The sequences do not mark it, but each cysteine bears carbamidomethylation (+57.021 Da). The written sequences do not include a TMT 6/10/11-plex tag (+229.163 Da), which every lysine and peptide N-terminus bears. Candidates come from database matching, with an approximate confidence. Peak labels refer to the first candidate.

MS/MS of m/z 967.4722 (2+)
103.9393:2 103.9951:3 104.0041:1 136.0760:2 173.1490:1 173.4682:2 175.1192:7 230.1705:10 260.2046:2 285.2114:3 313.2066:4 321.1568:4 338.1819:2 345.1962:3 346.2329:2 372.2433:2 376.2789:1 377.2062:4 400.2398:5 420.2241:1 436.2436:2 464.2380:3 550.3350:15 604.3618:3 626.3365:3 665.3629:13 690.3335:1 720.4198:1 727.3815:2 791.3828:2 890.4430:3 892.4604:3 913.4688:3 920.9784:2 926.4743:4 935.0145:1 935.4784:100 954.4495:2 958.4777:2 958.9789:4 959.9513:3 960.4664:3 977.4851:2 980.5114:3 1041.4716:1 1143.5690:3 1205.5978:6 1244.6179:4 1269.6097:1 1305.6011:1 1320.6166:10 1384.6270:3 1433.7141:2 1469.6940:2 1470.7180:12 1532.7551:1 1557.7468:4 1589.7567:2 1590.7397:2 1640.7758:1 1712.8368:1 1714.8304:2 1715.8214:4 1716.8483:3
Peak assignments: 935.4784 p-CH4SO++, 550.3350 y4, 665.3629 y5, 1470.7180 y12, 1320.6166 b10-CH4SO, 230.1705 intact tag, 175.1192 y1, 1205.5978 b9-CH4SO, 400.2398 b2-CH4SO, 1557.7468 y13, 1244.6179 y10, 377.2062 b1, 958.9789 p-H2O++ M+1, 321.1568 y2-NH3, 626.3365 b4-CH4SO, 890.4430 b6-CH4SO, 980.5114 y8, 1384.6270 b10, 464.2380 b2, 1143.5690 y9, 958.4777 p-H2O++, 977.4851 b7-CH4SO, 727.3815 b5-CH4SO, 136.0760 imm(Y), 791.3828 b5, 338.1819 y2, 954.4495 b6, 436.2436 a2, 690.3335 b4, 1041.4716 b7, 420.2241 y3-NH3
Peptide: M[+15.9949]SPETYSLDDIVYR, high, 99%
Chemical formula: C82[13C]4H133N18[15N]O29S
Theoretical neutral mass: 1932.9342 Da
Mass error: -2.2 ppm
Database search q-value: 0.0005
Species: Chlamydomonas reinhardtii
Precursor neutral mass: 1932.930 Da
Order taken from the database: P3-E4, L8-D9, I11-V12

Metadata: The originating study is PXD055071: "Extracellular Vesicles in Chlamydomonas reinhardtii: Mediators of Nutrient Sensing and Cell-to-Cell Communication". This one is from Chlamydomonas reinhardtii. The sample: material: extracellular vesicles from culture medium. The proteins were cleaved with trypsin. MS/MS on Orbitrap Fusion, fragmentation by HCD.